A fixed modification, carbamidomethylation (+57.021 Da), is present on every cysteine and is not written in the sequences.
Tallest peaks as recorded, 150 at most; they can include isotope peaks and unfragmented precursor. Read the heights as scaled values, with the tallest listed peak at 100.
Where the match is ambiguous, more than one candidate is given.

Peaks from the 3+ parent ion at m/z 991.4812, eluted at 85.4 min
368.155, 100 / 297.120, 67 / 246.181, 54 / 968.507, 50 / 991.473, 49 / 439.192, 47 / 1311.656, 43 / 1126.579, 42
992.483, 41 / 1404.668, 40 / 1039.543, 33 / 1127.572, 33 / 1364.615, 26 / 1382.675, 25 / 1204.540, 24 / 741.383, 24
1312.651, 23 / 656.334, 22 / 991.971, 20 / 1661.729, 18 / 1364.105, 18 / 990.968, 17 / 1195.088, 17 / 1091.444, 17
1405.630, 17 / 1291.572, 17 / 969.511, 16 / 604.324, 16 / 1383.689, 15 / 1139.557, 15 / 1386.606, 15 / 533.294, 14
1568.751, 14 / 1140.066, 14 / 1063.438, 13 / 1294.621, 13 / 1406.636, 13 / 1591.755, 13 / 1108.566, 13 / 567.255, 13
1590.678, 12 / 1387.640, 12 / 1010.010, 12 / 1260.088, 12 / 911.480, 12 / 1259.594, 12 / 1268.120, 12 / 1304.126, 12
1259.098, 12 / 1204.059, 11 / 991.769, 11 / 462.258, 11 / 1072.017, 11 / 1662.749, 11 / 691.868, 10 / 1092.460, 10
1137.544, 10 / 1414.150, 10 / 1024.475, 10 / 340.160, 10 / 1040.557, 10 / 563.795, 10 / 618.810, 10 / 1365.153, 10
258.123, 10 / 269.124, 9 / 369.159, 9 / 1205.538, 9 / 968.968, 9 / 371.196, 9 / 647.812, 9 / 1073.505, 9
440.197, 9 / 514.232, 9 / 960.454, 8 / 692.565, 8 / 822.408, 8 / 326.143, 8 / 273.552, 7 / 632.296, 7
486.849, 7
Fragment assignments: 246.181 is y2, 258.123 is internal-WA, 269.124 is a3, 297.120 is b3, 340.160 is a4, 368.155 is b4, 369.159 is b4 13C, 371.196 is y7^2, 439.192 is b5, 440.197 is b5 13C, 462.258 is y4, 533.294 is y5, 563.795 is y12^2, 567.255 is b6, 604.324 is y6, 618.810 is y13-18^2, 647.812 is y14-17^2, 656.334 is y14^2, 691.868 is y15^2, 741.383 is y7, 911.480 is y9, 968.507 is y10, 969.511 is y10 13C, 991.473 is precursor^3, 1010.010 is y20^2, 1039.543 is y11, 1091.444 is b11, 1108.566 is y12-18, 1126.579 is y12, 1139.557 is y23^2, 1140.066 is y23^2 13C, 1195.088 is y24-17^2, 1204.540 is b12, 1205.538 is b12 13C, 1259.098 is y25-17^2, 1259.594 is y25-17^2 13C, 1260.088 is y25-17^2 13C2, 1291.572 is b13, 1294.621 is y14-17, 1311.656 is y14, 1312.651 is y14 13C, 1364.105 is b28^2, 1364.615 is b28^2 13C, 1365.153 is y28-18^2, 1382.675 is y15, 1383.689 is y15 13C, 1386.606 is b14-18, 1387.640 is b14-17, 1404.668 is b14, 1568.751 is y16, 1661.729 is b16
Candidate peptides:
1. (pyro)-QNAAAQQDSGHISLWAGQSAGGLHAATDVK, high
Modified residues: cyclisation to pyroglutamate on the N-terminus
Chemical formula: C126H194N40O44
Calculated monoisotopic mass: 2971.4173 Da
Mass error: +1.5 ppm
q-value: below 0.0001
Protein: Probable nitronate monooxygenase (BATR1942_13470, A0ABN3ZDC5)
Location: 305-334
Organism: Bacillus atrophaeus
Neutral mass: 2971.422 Da
Order not fixed by the main ion series: Q1-A3, D8-G10, G17-Q18, G22-L23, T27-D28, V29-K30

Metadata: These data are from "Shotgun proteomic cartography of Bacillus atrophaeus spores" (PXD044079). The analysed material came from Bacillus atrophaeus ATCC 9372. The peptides come from proteins digested with trypsin. Recorded on Q Exactive HF.